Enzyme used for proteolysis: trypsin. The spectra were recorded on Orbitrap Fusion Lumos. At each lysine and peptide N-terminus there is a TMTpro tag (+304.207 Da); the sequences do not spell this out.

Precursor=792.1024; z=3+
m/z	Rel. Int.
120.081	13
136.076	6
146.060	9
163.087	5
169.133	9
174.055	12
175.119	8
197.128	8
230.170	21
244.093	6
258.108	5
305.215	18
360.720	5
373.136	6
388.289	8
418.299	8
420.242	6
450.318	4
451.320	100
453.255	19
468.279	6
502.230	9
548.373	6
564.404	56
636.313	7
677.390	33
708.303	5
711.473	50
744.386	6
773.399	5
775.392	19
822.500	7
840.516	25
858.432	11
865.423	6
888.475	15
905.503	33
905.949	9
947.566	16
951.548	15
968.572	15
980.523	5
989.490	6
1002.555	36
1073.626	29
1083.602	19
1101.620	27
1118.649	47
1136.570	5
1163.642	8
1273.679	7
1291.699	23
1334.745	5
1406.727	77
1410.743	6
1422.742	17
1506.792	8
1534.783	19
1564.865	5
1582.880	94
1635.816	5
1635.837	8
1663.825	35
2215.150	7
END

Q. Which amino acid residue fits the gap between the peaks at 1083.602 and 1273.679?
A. The gap comes to 190.077. The residue that fits is tryptophan (W) with oxidation to kynurenine, residue mass 190.074.

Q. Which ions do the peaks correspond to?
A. 451.320 [y1]; 564.404 [y2]; 711.473 [y3]; 840.516 [y4]; 968.572 [y5]; 1083.602 [y6]; 1273.679 [y7]; 1582.880 [y10]; 677.390 [b3]; 905.503 [b5]; 453.255 [b5++]; 1002.555 [b6]; 1101.620 [b7]; 1291.699 [b8]; 1406.727 [b9]; 1534.783 [b10]; 1663.825 [b11]; 905.949 [b12++]; 822.500 [y4-H2O]; 951.548 [y5-NH3]; 1564.865 [y10-H2O]; 775.392 [b4-NH3]; 888.475 [b5-NH3]; 1073.626 [a7]; 1506.792 [a10]; 1635.837 [a11]; 169.133 [internal PV-CO]; 197.128 [internal PV]; 244.093 [internal DQ]; 258.108 [internal QE]; 373.136 [internal DQE]; 502.230 [internal PVW[Trp->Kynurenin]D]; 120.081 [imm(F)]; 305.215 [intact tag]

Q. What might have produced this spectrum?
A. RTDDIPVW[Trp->Kynurenin]DQEFLK (0.90)

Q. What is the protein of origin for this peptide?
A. S-phase kinase-associated protein 1 (Skp1, Q9WTX5), residues 81 to 94.

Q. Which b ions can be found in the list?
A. b3, b5, b6, b7, b8, b9, b10, b11 and b12.

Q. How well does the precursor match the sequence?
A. The mass error is +1.2 ppm, as the calculated m/z is 792.1015.

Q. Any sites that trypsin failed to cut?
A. The enzyme failed to cut after R1, giving a count of 1.